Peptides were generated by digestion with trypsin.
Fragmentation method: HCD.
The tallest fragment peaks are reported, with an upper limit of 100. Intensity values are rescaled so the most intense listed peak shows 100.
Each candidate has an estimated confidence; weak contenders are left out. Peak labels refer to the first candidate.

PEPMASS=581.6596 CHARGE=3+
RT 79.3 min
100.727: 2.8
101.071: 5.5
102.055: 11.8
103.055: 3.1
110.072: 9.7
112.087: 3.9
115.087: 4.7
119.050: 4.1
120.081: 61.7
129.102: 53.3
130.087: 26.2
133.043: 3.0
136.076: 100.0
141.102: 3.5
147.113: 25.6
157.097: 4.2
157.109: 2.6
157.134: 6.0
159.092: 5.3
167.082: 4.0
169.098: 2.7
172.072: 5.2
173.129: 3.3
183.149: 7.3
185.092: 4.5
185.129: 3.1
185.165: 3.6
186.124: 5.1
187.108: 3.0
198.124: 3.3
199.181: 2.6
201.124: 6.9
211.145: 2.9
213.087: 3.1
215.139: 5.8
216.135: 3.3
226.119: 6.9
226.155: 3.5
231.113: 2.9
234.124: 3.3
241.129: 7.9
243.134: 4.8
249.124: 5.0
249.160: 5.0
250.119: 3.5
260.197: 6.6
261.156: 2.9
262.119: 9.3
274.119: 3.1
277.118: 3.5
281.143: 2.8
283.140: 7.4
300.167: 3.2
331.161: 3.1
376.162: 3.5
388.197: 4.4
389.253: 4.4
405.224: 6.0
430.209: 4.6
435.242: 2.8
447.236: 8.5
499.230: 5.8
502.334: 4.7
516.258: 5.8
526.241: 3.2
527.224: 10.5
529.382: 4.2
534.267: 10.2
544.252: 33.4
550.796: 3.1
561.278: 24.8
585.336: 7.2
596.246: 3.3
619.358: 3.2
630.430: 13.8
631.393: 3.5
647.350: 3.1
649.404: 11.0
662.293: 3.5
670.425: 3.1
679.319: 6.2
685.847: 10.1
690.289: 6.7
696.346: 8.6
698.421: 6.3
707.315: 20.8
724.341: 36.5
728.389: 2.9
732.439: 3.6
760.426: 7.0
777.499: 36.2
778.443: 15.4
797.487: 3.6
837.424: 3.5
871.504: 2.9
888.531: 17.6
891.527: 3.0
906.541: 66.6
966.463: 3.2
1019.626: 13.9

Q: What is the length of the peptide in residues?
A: Length: 14 residues.

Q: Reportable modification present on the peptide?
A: None.

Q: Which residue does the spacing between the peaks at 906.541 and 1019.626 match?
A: For a gap of 113.085, the match is leucine or isoleucine (L/I), with residue mass 113.084.

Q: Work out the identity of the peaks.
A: 102.055 (E immonium) | 112.087 (R-NH3 immonium) | 120.081 (F immonium) | 129.102 (y1-H2O) | 130.087 (y1-NH3) | 136.076 (Y immonium) | 147.113 (y1) | 169.098 (b2-NH3) | 172.072 (GN internal) | 186.124 (b2) | 215.139 (IE-CO internal) | 231.113 (FT-H2O internal) | 234.124 (NF-CO internal) | 243.134 (IE internal) | 249.124 (FT internal) | 260.197 (y2) | 262.119 (NF internal) | 277.118 (EF internal) | 281.143 (b5^2+) | 283.140 (b3-NH3) | 300.167 (b3) | 376.162 (NFN internal) | 389.253 (y6^2+) | 405.224 (FTR internal) | 430.209 (b4-NH3) | 447.236 (b4) | 529.382 (y4) | 534.267 (EFTR internal) | 544.252 (b5-NH3) | 561.278 (b5) | 630.430 (y5) | 685.847 (b11^2+) | 696.346 (a6) | 707.315 (b6-NH3) | 724.341 (b6) | 777.499 (y6) | 837.424 (b7) | 888.531 (y7-H2O) | 906.541 (y7) | 966.463 (b8) | 1019.626 (y8)

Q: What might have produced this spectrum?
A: KGNFNYIEFTRILK (confidence 99%)

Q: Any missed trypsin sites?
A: Cleavage was missed after K1 and R11, for a total of 2.

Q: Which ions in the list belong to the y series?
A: y1, y2, y4, y5, y6, y7 and y8.

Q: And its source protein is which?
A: Myosin regulatory light chain 12B (Myl12b, Q3THE2), residues 151 to 164 (not unique: other genes encoding it, 3).